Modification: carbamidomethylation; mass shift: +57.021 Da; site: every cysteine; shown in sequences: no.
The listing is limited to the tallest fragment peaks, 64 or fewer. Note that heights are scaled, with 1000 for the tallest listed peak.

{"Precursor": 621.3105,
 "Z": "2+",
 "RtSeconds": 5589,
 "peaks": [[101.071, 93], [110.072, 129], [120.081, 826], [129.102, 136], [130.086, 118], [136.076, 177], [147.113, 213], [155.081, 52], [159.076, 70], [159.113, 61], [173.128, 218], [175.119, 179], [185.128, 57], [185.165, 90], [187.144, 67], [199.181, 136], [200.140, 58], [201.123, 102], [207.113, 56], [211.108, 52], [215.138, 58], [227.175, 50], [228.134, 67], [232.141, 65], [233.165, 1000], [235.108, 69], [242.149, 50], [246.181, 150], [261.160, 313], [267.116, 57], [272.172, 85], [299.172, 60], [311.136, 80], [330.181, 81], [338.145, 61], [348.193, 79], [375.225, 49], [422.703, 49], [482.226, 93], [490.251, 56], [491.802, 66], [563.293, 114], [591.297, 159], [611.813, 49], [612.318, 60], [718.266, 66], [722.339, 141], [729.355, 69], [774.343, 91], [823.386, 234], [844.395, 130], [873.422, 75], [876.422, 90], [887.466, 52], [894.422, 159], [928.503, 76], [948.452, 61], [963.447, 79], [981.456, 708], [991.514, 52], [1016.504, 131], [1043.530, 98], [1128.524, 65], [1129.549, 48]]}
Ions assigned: 147.11 y1 +K; 246.18 y2 +V; 375.23 y3 +E; 490.25 y4 +D; 591.30 y5 +T; 722.34 y6 +M; 823.39 y7 +T; 894.42 y8 +A; 981.46 y9 +S; 1128.52 y10 +F; 261.16 b2 +LF; 348.19 b3 +S; 129.10 y1-H2O; 130.09 y1-NH3; 963.45 y9-H2O; 482.23 y9-H2O++; 330.18 b3-H2O; 233.17 a2; 159.08 internal SA; 207.11 internal FS-CO; 235.11 internal FS; 120.08 imm F
Ranked matches:
1. LFSATMTDEVK (firm)
Monoisotopic mass: 1240.6009 Da | Error: +4.4 ppm | Bonds covered: 10 of 10 | Source protein: Probable ATP-dependent RNA helicase DDX27 (DDX27, Q96GQ7) | Taxon: Homo sapiens | Measured neutral mass: 1240.606 Da | Stretches of unproven order: none

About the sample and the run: Source organism: Homo sapiens. Conditions of this sample: material: colorectal tissue, microdissected cells (FFPE); clinical group: adenoma. Fragmentation method: HCD.